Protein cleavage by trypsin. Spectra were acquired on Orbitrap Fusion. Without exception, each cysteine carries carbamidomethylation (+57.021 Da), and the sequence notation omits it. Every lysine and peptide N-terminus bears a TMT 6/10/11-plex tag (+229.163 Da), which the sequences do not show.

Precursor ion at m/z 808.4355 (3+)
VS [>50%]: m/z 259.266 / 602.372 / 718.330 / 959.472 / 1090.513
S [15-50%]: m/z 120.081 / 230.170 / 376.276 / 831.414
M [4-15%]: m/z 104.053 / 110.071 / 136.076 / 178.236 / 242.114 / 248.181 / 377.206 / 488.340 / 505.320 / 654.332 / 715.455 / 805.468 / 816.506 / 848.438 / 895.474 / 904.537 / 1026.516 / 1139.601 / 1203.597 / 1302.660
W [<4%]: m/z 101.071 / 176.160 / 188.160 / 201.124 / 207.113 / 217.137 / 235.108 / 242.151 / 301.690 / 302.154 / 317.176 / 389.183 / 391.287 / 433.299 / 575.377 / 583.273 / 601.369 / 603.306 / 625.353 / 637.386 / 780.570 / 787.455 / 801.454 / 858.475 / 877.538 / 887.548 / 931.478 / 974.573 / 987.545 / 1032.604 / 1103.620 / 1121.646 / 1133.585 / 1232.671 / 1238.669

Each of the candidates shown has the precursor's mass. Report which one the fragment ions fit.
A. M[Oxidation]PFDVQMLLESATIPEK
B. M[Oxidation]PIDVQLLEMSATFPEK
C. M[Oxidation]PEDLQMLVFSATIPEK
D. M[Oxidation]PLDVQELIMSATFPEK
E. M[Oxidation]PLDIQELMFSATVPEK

C
Count the b and y ions that match: 10 for A, 7 for B, 17 for C, 7 for D and 6 for E.

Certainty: 99%
Interpreted peaks:
y1: 376.276
y2: 505.320
y3: 602.372
y3++: 301.690
y4: 715.455
y5: 816.506
y6: 887.548
y7: 974.573
y8: 1121.646
b1: 377.206
b3: 603.306
b4: 718.330
b5: 831.414
b6: 959.472
b7: 1090.513
b8: 1203.597
b9: 1302.660
b4-CH4SO: 654.332
b6-CH4SO: 895.474
b7-CH4SO: 1026.516
b8-CH4SO: 1139.601
b9-CH4SO: 1238.669
a6: 931.478
int. FS-CO: 207.113
int. FS: 235.108
int. LQ: 242.151
int. PEDLQ: 583.273
Imm-Q: 101.071
Imm-M: 104.053
Imm-F: 120.081
cleaved tag: 230.170